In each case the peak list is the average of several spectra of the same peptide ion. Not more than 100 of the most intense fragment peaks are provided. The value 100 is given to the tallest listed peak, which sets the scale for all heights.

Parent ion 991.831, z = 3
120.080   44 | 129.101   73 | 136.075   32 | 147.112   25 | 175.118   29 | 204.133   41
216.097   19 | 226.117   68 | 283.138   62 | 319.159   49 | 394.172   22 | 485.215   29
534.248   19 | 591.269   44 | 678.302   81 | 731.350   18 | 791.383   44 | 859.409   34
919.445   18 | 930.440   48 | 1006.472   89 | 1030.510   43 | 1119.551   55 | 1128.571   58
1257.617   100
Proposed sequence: LADFFHQAVVEPQGMAILSQISGSQN[Deamidated]GK
Est. probability: 99%
Mods: deamidation on N26 | Protein's organism: Escherichia coli
Identified fragments:
ion	m/z
y1	147.112
y2	204.133
y3	319.159
y5	534.248
y6	591.269
y7	678.302
y8	791.383
y9	919.445
y10	1006.472
y11	1119.551
b6	731.350
b7	859.409
b8	930.440
b10	1128.571
b11	1257.617
y1-H2O	129.101
int(SQ)	216.097
int(PQ)	226.117
int(PQG)	283.138
int(PQGMA)	485.215
imm F	120.080

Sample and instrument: The sample was prepared from Escherichia coli. Fragmentation was done with HCD.